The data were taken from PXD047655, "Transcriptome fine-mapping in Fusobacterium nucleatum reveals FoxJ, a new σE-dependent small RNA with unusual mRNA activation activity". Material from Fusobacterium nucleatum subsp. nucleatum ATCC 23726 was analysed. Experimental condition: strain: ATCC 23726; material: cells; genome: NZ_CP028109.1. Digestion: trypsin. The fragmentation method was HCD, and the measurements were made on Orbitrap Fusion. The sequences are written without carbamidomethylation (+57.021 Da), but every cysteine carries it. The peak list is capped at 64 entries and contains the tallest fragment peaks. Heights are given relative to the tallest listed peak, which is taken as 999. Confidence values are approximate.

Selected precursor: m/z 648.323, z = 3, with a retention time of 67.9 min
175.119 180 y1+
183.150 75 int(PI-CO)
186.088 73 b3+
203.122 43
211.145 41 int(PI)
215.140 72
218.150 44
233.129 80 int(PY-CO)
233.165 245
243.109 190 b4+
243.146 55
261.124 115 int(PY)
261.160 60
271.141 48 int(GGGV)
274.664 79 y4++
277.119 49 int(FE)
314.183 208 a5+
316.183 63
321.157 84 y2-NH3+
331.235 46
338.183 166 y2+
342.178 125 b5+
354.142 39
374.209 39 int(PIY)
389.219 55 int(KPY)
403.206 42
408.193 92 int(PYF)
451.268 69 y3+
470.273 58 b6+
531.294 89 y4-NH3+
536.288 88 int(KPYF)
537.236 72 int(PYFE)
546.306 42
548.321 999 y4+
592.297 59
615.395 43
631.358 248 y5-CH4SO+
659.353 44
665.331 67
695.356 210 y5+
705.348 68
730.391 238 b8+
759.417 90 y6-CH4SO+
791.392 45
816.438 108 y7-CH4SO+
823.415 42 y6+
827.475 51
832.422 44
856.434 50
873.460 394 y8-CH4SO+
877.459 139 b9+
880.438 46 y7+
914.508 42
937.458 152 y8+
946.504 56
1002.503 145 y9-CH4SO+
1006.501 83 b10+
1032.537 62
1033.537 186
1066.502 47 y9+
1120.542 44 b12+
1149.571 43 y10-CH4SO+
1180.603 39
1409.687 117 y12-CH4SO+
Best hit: AGGGVKPYFEGGQM(ox)PIYR, high, 99%
Modifications: oxidation on M14
Monoisotopic mass: 1941.9407 Da
Cleavages seen: 14 of 17
From protein: Large ribosomal subunit protein uL15 (rplO, Q8RIH5)
Residues: 41-58
Precursor neutral mass: 1941.947 Da